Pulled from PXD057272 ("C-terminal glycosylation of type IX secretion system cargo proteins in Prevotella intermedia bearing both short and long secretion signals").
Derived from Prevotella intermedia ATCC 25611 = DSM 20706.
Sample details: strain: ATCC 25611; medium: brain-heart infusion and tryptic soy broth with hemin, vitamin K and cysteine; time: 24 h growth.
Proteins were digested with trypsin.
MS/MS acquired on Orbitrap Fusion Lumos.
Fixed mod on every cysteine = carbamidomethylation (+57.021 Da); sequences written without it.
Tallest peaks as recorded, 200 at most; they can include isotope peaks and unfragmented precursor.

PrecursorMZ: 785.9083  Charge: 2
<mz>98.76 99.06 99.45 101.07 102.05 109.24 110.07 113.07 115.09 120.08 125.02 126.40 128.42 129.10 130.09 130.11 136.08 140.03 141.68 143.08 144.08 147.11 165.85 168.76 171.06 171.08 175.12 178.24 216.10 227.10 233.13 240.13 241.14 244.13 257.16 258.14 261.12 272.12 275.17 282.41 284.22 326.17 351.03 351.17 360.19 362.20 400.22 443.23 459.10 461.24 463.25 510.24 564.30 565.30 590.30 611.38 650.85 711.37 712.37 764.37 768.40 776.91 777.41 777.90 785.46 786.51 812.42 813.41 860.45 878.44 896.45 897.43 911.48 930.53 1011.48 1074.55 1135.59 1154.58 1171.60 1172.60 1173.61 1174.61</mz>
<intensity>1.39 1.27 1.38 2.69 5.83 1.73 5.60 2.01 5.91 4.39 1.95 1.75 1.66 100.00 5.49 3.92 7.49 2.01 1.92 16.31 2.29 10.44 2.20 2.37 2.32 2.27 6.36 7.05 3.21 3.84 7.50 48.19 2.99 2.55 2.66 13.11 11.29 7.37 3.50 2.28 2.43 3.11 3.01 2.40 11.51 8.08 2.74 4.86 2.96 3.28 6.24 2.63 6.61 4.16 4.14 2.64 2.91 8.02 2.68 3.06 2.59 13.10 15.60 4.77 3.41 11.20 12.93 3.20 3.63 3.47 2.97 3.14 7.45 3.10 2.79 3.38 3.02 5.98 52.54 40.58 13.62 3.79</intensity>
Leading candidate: AAEKPYVTFTTSQK (secure, 99%)
Elemental formula: C71H111N17O23; Theoretical neutral mass: 1569.8039 Da; Precursor mass error: -1.2 ppm; Bond coverage: 12 of 13; Precursor neutral mass: 1569.802 Da; Cleavage: one end was not made by the enzyme
Fragment ions:
147.11 → y1
275.17 → y2
362.20 → y3
463.25 → y4
564.30 → y5
711.37 → y6
812.42 → y7
911.48 → y8
1074.55 → y9
1171.60 → y10
143.08 → b2
272.12 → b3
400.22 → b4
860.45 → b8
129.10 → y1-H2O
130.09 → y1-NH3
257.16 → y2-H2O
258.14 → y2-NH3
1154.58 → y10-NH3
115.09 → a2
244.13 → a3
776.91 → prec-H2O^2
216.10 → int(SQ)
233.13 → int(PY-CO)
261.12 → int(PY)
360.19 → int(PYV)
461.24 → int(PYVT)
101.07 → Imm-Q
102.05 → Imm-E
120.08 → Imm-F
136.08 → Imm-Y
130.11 → y1-H2O+i
144.08 → b2+i
565.30 → y5+i
712.37 → y6+i
777.41 → prec-H2O^2+i
777.90 → prec-H2O^2+2i
813.41 → y7+i
1172.60 → y10+i
1173.61 → y10+2i
1174.61 → y10+3i